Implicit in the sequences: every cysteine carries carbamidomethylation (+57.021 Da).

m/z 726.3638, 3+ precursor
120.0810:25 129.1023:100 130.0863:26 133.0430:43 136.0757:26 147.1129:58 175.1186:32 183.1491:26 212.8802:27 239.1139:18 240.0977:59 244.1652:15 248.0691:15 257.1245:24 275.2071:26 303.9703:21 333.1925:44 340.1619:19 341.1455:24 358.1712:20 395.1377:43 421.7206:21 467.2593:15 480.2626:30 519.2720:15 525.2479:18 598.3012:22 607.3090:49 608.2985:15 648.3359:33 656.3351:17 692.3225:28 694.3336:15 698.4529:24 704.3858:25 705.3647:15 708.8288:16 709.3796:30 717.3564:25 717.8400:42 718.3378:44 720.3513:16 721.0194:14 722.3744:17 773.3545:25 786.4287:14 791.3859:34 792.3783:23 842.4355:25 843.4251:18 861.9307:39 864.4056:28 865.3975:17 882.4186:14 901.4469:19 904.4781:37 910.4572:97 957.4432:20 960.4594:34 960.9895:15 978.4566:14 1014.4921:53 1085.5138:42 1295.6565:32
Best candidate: QQTPPGLCPLAGN[+0.9840]SVHEDKK, 98%
Calculated monoisotopic mass: 2176.0583 Da
Mass error: +5.2 ppm
Matched intensity: 53%
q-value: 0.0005
Source protein: Oligoribonuclease, mitochondrial (REXO2, Q9Y3B8)
Taxon: Homo sapiens
Order not shown by the fragments: P5-L7, P9-L10, G12-N13, S14-V15, E17-D18
Marked peaks:
  147.1129 y1+
  275.2071 y2+
  519.2720 y4+
  656.3351 y5+
  842.4355 y7+
  421.7206 y7++
  1014.4921 y9+
  1085.5138 y10+
  1295.6565 y12+
  648.3359 y12++
  861.9307 y16++
  910.4572 y17++
  960.9895 y18++
  257.1245 b2+
  358.1712 b3+
  722.3744 b7+
  882.4186 b8+
  129.1023 y1-H2O+
  130.0863 y1-NH3+
  901.4469 y17-H2O++
  239.1139 b2-H2O+
  240.0977 b2-NH3+
  340.1619 b3-H2O+
  341.1455 b3-NH3+
  704.3858 b7-H2O+
  705.3647 b7-NH3+
  864.4056 b8-H2O+
  865.3975 b8-NH3+
  720.3513 parent-H2O+++
  525.2479 internal PPGLC
  133.0430 immonium C(cam)

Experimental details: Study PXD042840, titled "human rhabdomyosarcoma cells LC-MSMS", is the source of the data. Derived from Homo sapiens. Sample conditions: strain: RD cell line; EV-A71 strain H; material: cells; medium: DMEM with 2% FBS; treatment: EV-A71 infection + vehicle (PBS); dose: MOI 0.01; time: 24 h. Digest: trypsin. The spectra come from Q Exactive HF, and fragmentation was by HCD.